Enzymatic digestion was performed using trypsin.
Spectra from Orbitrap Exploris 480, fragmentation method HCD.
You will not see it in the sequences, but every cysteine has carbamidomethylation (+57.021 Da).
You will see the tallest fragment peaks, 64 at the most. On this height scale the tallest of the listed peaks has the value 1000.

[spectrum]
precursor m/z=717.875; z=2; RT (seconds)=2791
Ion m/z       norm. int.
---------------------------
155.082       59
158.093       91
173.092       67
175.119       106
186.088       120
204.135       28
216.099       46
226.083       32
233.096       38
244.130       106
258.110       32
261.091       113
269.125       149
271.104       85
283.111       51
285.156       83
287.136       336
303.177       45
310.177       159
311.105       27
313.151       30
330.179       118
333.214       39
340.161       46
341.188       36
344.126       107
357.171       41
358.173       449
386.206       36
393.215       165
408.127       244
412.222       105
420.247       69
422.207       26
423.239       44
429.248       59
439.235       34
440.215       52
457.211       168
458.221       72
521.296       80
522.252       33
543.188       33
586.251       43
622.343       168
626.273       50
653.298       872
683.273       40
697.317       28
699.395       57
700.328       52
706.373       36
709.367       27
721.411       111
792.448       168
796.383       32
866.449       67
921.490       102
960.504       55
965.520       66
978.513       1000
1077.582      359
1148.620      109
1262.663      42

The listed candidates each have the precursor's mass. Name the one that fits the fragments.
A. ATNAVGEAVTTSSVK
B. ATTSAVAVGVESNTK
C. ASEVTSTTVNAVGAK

ATNAVGEAVTTSSVK, listed as A. Matched b and y ions stand at 14 for A, 2 for B and 0 for C.

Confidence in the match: 99%
Peak assignments:
ion	m/z
b2-H2O	155.08
NA-CO internal	158.09
b2	173.09
NA internal	186.09
TN internal	216.10
GEA internal	258.11
b3-H2O	269.13
NAV internal	285.16
b3	287.14
a4	330.18
y3	333.21
b4-H2O	340.16
b4	358.17
TNAV internal	386.21
y4	420.25
b5-H2O	439.24
b5-NH3	440.22
y5	521.30
y6	622.34
b7-NH3	626.27
b8-NH3	697.32
parent-NH3²⁺	709.37
y7	721.41
y8	792.45
b9-NH3	796.38
y9	921.49
y10-H2O	960.50
y10	978.51
y11	1077.58
y12	1148.62
y13	1262.66